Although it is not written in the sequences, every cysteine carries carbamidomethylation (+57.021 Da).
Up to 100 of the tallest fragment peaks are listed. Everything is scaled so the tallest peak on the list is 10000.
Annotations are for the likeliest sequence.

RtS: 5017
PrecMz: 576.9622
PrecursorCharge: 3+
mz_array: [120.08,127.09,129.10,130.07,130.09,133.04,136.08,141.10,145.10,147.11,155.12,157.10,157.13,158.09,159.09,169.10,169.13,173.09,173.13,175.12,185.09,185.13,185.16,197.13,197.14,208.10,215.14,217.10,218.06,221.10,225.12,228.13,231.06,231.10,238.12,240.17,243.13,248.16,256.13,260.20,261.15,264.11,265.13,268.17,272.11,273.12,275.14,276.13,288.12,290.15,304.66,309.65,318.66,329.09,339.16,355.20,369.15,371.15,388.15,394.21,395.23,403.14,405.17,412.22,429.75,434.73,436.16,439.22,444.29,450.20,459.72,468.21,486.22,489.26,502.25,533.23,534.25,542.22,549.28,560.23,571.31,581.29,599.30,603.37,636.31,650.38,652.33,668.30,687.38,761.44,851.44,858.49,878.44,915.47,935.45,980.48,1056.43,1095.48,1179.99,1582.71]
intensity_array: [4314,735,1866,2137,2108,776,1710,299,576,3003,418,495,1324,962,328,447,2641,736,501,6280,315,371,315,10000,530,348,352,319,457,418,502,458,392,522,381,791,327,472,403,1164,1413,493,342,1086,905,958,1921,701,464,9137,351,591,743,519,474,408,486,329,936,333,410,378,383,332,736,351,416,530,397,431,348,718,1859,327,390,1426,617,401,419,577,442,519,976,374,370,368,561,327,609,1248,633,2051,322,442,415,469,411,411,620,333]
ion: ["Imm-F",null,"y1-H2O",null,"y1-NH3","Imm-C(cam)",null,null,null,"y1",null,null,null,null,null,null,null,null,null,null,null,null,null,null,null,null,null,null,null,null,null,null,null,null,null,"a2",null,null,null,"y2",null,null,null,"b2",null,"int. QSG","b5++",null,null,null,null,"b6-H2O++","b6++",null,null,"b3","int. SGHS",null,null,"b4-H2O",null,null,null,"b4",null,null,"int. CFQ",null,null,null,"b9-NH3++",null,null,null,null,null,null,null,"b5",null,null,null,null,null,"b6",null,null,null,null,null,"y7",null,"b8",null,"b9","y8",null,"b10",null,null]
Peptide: [+26.0157]-IQSGHSLEGCFQVIK
P(correct): 0.90
Modifications: an acetaldehyde adduct on the N-terminus | Calculated mass: 1727.8665 Da | Mass error: -1.0 ppm | Intensity explained: 26% | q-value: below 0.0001 | From protein: Ubiquitin-like modifier-activating enzyme 6 (UBA6, A0AVT1) | Position in protein: 673-687 | Organism: Homo sapiens | Precursor neutral mass: 1727.865 Da

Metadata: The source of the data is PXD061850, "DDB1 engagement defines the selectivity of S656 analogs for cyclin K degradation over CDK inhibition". Sample from Homo sapiens. The sample: strain: OCI-AML5; material: cells. Proteolysis: trypsin. Spectra were recorded on Q Exactive HF using HCD fragmentation.